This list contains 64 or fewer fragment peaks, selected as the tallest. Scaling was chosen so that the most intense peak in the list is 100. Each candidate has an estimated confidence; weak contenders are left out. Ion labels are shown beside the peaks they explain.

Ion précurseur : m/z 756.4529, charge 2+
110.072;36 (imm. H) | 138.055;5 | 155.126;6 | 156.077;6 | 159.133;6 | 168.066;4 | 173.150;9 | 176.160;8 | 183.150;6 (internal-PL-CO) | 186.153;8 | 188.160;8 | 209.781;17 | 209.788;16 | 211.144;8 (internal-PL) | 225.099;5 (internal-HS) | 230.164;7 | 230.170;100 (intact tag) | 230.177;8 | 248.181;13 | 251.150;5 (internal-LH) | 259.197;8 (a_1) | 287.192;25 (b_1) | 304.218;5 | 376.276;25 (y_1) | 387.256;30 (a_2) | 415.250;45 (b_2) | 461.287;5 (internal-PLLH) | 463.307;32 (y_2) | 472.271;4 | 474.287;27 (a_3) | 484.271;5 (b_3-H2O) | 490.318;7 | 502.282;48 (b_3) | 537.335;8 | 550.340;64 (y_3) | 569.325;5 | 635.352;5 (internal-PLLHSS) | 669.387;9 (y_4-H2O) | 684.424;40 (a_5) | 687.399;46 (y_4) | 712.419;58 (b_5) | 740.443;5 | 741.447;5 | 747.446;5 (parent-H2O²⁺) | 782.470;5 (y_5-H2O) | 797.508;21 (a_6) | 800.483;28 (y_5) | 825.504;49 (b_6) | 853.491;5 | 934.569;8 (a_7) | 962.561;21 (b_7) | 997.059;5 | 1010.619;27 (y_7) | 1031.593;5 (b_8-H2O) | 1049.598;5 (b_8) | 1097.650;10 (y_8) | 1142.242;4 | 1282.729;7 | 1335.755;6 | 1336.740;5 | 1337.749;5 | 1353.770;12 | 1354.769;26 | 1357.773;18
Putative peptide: [TMT6plex]-GQSPLLHSSK[TMT6plex]
Match confidence: 99%
Other possibilities: none found
Molecular formula: C61[13C]8H116N16[15N]2O19
Calculated monoisotopic mass: 1510.8873 Da
Explained intensity: 76%
Protein: Unconventional myosin-XVIIIa (MYO18A, Q92614)
Residues: 914-923
Protein's organism: Homo sapiens
Observed mass: 1510.891 Da
Order not fixed by the main ion series: P4-L5

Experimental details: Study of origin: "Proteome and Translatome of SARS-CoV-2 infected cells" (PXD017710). Organism(s): Homo sapiens. Sample conditions: run type: fraction series; material: cells; fraction: 8. Enzymatic digestion was performed using trypsin. The spectra come from Q Exactive HF, and fragmentation was by HCD.